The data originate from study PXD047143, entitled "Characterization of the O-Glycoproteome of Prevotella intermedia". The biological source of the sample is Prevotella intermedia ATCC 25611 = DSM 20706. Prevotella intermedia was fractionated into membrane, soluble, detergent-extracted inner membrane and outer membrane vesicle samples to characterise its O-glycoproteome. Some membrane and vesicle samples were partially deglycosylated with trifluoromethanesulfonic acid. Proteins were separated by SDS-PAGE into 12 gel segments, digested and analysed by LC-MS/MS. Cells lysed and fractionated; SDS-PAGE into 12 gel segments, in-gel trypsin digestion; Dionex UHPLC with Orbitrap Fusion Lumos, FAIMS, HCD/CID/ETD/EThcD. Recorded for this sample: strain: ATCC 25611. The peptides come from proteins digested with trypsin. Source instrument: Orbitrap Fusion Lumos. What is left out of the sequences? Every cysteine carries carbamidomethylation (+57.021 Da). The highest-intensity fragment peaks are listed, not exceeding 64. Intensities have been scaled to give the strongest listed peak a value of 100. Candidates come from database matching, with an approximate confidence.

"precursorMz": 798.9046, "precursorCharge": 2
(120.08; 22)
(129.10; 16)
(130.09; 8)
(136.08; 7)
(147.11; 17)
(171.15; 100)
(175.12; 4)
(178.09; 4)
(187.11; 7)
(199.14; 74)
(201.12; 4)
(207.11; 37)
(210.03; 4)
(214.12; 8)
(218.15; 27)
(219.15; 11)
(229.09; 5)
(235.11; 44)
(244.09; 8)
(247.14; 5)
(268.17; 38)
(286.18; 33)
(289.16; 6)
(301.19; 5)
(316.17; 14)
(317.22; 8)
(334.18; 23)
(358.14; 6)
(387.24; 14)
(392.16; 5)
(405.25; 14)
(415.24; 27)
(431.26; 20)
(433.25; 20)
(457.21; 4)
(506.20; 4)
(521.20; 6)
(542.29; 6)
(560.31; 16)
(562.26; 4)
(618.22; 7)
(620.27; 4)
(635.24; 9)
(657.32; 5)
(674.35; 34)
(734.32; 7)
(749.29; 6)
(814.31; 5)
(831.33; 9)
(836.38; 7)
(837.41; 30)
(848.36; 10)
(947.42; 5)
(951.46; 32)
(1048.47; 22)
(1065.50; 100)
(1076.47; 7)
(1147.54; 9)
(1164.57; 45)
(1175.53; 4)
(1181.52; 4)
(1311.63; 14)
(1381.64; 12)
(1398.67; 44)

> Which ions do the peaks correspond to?
147.11 y1, 218.15 y2, 317.22 y3, 431.26 y4, 560.31 y5, 674.35 y6, 837.41 y7, 951.46 y8, 1065.50 y9, 1164.57 y10, 1311.63 y11, 1398.67 y12, 199.14 b2, 286.18 b3, 433.25 b4, 129.10 y1-H2O, 130.09 y1-NH3, 201.12 y2-NH3, 542.29 y5-H2O, 657.32 y6-NH3, 1048.47 y9-NH3, 1147.54 y10-NH3, 1381.64 y12-NH3, 268.17 b3-H2O, 415.24 b4-H2O, 171.15 a2, 405.25 a4, 187.11 int VS, 207.11 int SF-CO, 214.12 int VN, 219.15 int FV-CO, 229.09 int NN, 235.11 int SF, 244.09 int NE, 247.14 int FV, 316.17 int VSF-H2O, 334.18 int VSF, 358.14 int NEN, 392.16 int NNY, 457.21 int NENV, 506.20 int NNYN, 521.20 int NYNE, 120.08 F immonium, 136.08 Y immonium

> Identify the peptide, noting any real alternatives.
VVSFVNNYNENVAK, almost certain, 99%

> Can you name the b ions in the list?
b2, b3 and b4.

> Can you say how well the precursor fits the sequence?
Theoretical m/z 798.9045; mass error +0.2 ppm.